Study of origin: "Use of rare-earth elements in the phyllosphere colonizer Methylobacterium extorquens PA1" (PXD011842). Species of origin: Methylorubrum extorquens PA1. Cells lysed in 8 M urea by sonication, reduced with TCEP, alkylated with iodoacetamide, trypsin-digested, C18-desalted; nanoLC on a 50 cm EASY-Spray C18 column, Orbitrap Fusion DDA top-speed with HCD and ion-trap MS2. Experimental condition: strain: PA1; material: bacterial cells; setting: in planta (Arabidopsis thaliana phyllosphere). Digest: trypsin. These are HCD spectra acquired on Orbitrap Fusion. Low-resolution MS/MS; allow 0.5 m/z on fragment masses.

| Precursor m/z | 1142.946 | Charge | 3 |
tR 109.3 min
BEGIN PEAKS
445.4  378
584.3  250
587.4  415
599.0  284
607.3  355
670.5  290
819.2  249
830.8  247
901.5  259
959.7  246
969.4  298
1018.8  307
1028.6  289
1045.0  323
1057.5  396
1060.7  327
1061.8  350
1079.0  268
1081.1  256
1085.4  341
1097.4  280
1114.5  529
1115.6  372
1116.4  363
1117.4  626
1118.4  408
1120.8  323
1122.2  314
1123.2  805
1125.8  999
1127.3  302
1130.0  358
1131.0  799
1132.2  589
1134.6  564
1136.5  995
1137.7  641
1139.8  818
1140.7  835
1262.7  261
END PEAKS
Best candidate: IVESLGATEGAPAAGSAEIIVDITTTGTTLAANALK (probable)
PTMs: none
Molecular formula: C148H252N38O54
Calculated monoisotopic mass: 3425.8141 Da
Intensity explained: 22%
Bond coverage: 10 of 35
Protein match: ATP phosphoribosyltransferase (hisG, A0A1P8QWN9)
Location: 159-194
Observed mass: 3425.816 Da
Assigned peaks: y4 (445.4); y6 (587.4); y10 (959.7); y11 (1060.7); y13 (1262.7); b7 (670.5); b11 (1028.6); b12 (1125.8); b13^2 (599.0); b21^2 (969.4)